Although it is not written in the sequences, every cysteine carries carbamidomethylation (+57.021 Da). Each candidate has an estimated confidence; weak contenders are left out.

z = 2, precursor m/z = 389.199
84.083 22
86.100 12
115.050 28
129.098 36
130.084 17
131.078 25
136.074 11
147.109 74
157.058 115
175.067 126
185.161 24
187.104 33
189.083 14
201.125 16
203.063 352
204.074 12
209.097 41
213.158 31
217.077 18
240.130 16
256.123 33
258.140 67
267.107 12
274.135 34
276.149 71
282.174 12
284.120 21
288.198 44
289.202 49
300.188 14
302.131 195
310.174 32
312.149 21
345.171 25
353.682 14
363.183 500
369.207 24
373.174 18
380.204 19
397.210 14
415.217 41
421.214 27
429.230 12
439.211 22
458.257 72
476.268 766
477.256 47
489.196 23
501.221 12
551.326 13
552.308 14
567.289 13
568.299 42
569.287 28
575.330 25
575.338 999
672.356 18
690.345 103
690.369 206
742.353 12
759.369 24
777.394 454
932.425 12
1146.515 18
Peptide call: SDVLSEK - 98%
Modifications: none | Calculated mass: 776.3916 Da | Backbone bonds with an ion: 5 of 6 | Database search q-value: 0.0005 | Protein's organism: Helicobacter pylori
Peak annotations:
84.083 22 unknown
86.100 12 unknown
115.050 28 unknown
129.098 36 unknown
130.084 17 y(1)-NH3
131.078 25 unknown
136.074 11 unknown
147.109 74 unknown
157.058 115 unknown
175.067 126 unknown
185.161 24 unknown
187.104 33 unknown
189.083 14 unknown
201.125 16 unknown
203.063 352 b(2)
204.074 12 unknown
209.097 41 unknown
213.158 31 int. VL
217.077 18 unknown
240.130 16 unknown
256.123 33 unknown
258.140 67 y(2)-H2O
267.107 12 unknown
274.135 34 a(3)
276.149 71 y(2)
282.174 12 unknown
284.120 21 b(3)-H2O
288.198 44 unknown
289.202 49 unknown
300.188 14 int. VLS
302.131 195 b(3)
310.174 32 unknown
312.149 21 unknown
345.171 25 y(3)-H2O
353.682 14 unknown
363.183 500 y(3)
369.207 24 unknown
373.174 18 unknown
380.204 19 p-H2O^2
397.210 14 b(4)-H2O
415.217 41 b(4)
421.214 27 unknown
429.230 12 int. VLSE
439.211 22 unknown
458.257 72 y(4)-H2O
476.268 766 y(4)
477.256 47 unknown
489.196 23 unknown
501.221 12 unknown
551.326 13 unknown
552.308 14 unknown
567.289 13 unknown
568.299 42 unknown
569.287 28 unknown
575.330 25 unknown
575.338 999 y(5)
672.356 18 y(6)-H2O
690.345 103 unknown
690.369 206 y(6)
742.353 12 unknown
759.369 24 unknown
777.394 454 p
932.425 12 unknown
1146.515 18 unknown

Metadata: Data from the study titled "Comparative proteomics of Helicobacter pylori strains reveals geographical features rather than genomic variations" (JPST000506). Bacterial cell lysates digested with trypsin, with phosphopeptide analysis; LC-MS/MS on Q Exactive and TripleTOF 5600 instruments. Conditions of this sample: organism: Helicobacter pylori. Digestion: trypsin.